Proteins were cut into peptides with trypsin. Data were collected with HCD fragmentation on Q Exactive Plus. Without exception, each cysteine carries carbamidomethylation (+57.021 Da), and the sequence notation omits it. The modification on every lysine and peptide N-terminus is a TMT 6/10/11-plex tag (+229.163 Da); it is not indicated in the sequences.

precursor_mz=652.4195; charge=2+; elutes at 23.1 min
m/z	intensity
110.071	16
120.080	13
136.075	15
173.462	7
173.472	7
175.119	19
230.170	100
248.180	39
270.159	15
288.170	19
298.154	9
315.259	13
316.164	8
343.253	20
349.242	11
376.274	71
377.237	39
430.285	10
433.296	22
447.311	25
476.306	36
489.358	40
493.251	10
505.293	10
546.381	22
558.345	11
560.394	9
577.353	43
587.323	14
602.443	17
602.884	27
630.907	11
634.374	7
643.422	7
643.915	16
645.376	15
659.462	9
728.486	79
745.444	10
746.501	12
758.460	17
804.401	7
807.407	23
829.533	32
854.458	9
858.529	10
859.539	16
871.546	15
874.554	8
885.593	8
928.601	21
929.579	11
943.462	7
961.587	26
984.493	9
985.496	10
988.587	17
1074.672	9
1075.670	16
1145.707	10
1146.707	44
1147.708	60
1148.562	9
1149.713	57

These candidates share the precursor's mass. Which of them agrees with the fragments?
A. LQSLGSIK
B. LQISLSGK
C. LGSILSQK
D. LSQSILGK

Answer: D
The matched b and y ions number 6 for A, 5 for B, 3 for C and 13 for D.

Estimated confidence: 99%
Fragment assignments:
m/z 230.170: intact tag
m/z 315.259: a1
m/z 343.253: b1
m/z 376.274: y1
m/z 430.285: b2
m/z 433.296: y2
m/z 546.381: y3
m/z 558.345: b3
m/z 645.376: b4
m/z 659.462: y4
m/z 728.486: y5-H2O
m/z 746.501: y5
m/z 758.460: b5
m/z 871.546: b6
m/z 874.554: y6
m/z 961.587: y7